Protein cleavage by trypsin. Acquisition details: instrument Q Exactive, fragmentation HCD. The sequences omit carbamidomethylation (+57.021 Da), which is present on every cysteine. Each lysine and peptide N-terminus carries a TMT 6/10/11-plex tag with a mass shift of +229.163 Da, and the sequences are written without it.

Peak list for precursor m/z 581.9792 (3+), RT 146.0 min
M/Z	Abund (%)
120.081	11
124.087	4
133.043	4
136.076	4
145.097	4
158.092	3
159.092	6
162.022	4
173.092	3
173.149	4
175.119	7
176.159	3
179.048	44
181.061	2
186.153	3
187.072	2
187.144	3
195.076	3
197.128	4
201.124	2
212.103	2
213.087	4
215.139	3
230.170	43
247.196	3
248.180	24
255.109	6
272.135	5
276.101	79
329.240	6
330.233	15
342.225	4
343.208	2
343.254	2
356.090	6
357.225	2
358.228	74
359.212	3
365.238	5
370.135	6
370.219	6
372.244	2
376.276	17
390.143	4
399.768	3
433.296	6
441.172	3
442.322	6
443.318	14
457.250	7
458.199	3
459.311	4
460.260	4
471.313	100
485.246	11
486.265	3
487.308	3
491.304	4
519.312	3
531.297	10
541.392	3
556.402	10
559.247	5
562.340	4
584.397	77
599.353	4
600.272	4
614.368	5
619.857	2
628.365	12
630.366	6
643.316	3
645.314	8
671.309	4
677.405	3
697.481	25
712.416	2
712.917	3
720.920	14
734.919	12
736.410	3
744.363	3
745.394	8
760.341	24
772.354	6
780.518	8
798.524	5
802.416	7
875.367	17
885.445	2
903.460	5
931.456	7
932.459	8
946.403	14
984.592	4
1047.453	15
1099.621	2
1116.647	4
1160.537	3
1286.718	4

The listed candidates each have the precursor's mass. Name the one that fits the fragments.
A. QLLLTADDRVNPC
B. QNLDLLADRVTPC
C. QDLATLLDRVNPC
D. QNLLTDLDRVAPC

Option A, QLLLTADDRVNPC.

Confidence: 99%
Marked peaks:
y1	179.048
y2	276.101
y3	390.143
y5	645.314
y6	760.341
y7	875.367
y8	946.403
y9	1047.453
y10	1160.537
b1	358.228
b2	471.313
b3	584.397
b4	697.481
b5	798.524
b7	984.592
b8	1099.621
b9^2	628.365
b11^2	734.919
b5-18	780.518
a1	330.233
a2	443.318
a3	556.402
TA-28 internal	145.097
TA internal	173.092
AD internal	187.072
LT-28 internal	187.144
LT-18 internal	197.128
NP internal	212.103
LT internal	215.139
DR internal	272.135
RVN internal	370.219
ADDR internal	458.199
DRVN internal	485.246
immonium C(cam)	133.043
intact tag	230.170